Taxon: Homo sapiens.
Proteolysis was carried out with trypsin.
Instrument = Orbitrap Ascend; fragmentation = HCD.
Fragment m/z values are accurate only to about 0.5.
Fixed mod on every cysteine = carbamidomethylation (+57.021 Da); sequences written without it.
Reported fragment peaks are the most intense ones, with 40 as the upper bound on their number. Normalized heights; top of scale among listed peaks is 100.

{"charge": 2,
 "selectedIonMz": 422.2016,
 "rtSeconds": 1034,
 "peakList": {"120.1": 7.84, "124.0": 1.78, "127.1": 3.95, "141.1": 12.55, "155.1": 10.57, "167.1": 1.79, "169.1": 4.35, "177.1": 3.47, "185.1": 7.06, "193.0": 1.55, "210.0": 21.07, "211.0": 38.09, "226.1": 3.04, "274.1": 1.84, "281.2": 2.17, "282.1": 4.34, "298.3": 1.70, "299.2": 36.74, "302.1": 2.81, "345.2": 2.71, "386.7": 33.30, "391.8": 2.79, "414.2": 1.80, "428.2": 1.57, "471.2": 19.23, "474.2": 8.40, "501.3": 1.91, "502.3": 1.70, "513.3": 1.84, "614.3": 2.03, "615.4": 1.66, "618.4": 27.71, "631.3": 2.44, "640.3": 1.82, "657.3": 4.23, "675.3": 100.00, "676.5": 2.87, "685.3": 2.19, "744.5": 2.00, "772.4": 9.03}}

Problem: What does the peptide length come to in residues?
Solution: 8 residues long.

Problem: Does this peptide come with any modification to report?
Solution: Yes, modified as follows: a heavy SILAC label on R8.

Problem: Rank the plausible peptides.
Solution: APGFGDNR(+10.01)
Confidence in the match: 99%
Alternatives: none

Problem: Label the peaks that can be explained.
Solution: 185.1 = y(1) +R(+10.01), 299.2 = y(2) +N, 471.2 = y(4) +GD, 618.4 = y(5) +F, 675.3 = y(6) +G, 772.4 = y(7) +P, 386.7 = y(7)++, 169.1 = b(2) +AP, 226.1 = b(3) +G, 167.1 = y(1)-H2O, 281.2 = y(2)-H2O, 282.1 = y(2)-NH3, 657.3 = y(6)-H2O, 141.1 = a(2), 345.2 = a(4), 631.3 = a(7), 120.1 = F immonium, 676.5 = y(6) isotope

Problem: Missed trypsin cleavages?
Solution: No missed sites.

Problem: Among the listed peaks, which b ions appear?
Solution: b2 and b3.

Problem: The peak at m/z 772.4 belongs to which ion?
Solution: It is y(7) at m/z 772.4: the last 7 residues (PGFGDNR), charge 1+.